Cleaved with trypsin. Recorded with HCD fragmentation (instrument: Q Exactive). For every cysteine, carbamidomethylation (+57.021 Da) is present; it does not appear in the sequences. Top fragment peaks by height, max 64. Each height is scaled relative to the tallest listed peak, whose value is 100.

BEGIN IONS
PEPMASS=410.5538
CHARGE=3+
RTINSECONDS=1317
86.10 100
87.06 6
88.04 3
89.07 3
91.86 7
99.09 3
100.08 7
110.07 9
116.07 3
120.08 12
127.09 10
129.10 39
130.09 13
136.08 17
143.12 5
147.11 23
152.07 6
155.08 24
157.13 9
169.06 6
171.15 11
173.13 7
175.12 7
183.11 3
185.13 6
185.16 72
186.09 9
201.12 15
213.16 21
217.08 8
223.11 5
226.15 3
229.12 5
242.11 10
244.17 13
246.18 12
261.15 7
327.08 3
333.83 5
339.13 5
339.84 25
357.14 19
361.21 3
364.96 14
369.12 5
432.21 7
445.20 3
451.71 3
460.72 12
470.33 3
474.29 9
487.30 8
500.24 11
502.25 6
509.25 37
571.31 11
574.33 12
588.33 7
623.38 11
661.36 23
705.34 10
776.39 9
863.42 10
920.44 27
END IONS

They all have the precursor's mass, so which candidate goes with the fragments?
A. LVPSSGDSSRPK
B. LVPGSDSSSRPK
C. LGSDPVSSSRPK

The answer is B, LVPGSDSSSRPK.

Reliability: secure, 99%
Interpreted peaks: imm(L/I) = 86.10; a2 = 185.16; y1-H2O = 129.10; y10++ = 509.25; y9 = 920.44; y10+++ = 339.84; int. PG = 155.08; y1 = 147.11; y6 = 661.36; b2 = 213.16; int. PGSD = 357.14; y2 = 244.17; y1-NH3 = 130.09; y5 = 574.33; y9++ = 460.72; y10-H2O++ = 500.24; int. PG-CO = 127.09; y8 = 863.42; int. PGS = 242.11; y7 = 776.39; y4 = 487.30; y8++ = 432.21; imm(D) = 88.04; y9-H2O++ = 451.71; y2-H2O = 226.15